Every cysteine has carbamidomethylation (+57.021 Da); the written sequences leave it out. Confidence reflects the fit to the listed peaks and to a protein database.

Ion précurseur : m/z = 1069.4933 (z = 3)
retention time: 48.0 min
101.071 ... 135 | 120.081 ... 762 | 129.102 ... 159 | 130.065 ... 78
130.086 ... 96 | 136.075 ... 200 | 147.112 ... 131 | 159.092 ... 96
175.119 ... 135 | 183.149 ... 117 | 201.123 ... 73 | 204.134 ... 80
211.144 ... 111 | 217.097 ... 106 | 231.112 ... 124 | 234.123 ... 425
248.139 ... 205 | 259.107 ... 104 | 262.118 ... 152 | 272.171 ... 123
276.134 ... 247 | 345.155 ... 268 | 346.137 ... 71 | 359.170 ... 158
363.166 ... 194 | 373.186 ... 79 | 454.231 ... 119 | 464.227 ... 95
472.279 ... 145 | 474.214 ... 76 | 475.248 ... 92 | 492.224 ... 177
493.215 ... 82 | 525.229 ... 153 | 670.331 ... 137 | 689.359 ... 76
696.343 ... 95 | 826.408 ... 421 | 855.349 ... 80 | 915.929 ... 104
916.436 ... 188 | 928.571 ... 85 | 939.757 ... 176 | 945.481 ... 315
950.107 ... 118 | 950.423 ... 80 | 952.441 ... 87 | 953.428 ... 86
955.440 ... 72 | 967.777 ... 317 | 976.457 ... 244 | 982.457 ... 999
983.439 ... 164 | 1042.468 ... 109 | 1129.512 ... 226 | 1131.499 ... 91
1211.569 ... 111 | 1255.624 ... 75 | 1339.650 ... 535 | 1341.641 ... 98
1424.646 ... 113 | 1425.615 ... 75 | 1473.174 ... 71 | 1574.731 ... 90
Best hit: NFPPSQDASGDLYTTSSQLTLPATQCLAGK plus a potassium ion in place of a proton (+37.956 Da), site not determined, 40%; alternatively none of these, 60%
Neutral mass: 3205.458 Da
Peak annotations:
101.071 ... 135 = imm Q | 120.081 ... 762 = imm F | 129.102 ... 159 = y1-H2O+ | 130.065 ... 78 = unknown
130.086 ... 96 = y1-NH3+ | 136.075 ... 200 = imm Y | 147.112 ... 131 = y1+ | 159.092 ... 96 = unknown
175.119 ... 135 = unknown | 183.149 ... 117 = unknown | 201.123 ... 73 = unknown | 204.134 ... 80 = y2+
211.144 ... 111 = unknown | 217.097 ... 106 = unknown | 231.112 ... 124 = unknown | 234.123 ... 425 = a2+
248.139 ... 205 = unknown | 259.107 ... 104 = unknown | 262.118 ... 152 = b2+ | 272.171 ... 123 = unknown
276.134 ... 247 = unknown | 345.155 ... 268 = unknown | 346.137 ... 71 = unknown | 359.170 ... 158 = b3+
363.166 ... 194 = unknown | 373.186 ... 79 = unknown | 454.231 ... 119 = unknown | 464.227 ... 95 = unknown
472.279 ... 145 = unknown | 474.214 ... 76 = unknown | 475.248 ... 92 = unknown | 492.224 ... 177 = unknown
493.215 ... 82 = unknown | 525.229 ... 153 = int. PPSQD | 670.331 ... 137 = unknown | 689.359 ... 76 = unknown
696.343 ... 95 = unknown | 826.408 ... 421 = unknown | 855.349 ... 80 = unknown | 915.929 ... 104 = unknown
916.436 ... 188 = unknown | 928.571 ... 85 = unknown | 939.757 ... 176 = unknown | 945.481 ... 315 = y9+
950.107 ... 118 = y27+++ | 950.423 ... 80 = unknown | 952.441 ... 87 = unknown | 953.428 ... 86 = unknown
955.440 ... 72 = unknown | 967.777 ... 317 = unknown | 976.457 ... 244 = unknown | 982.457 ... 999 = y28+++
983.439 ... 164 = unknown | 1042.468 ... 109 = unknown | 1129.512 ... 226 = unknown | 1131.499 ... 91 = unknown
1211.569 ... 111 = unknown | 1255.624 ... 75 = unknown | 1339.650 ... 535 = unknown | 1341.641 ... 98 = unknown
1424.646 ... 113 = y27++ | 1425.615 ... 75 = unknown | 1473.174 ... 71 = y28++ | 1574.731 ... 90 = unknown

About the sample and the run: Species in the dataset: Mycobacterium tuberculosis and Homo sapiens. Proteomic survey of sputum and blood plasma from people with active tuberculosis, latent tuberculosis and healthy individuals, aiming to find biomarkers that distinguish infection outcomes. Proteins digested by filter-aided sample preparation (FASP) with trypsin; shotgun LC-MS/MS on an Ultimate 3000 nano-LC coupled to a Q Exactive mass spectrometer, data-dependent acquisition. Sample details: material: blood plasma; extract: FASP tryptic digest. Proteins were digested with trypsin. Spectra were recorded on Q Exactive using HCD fragmentation.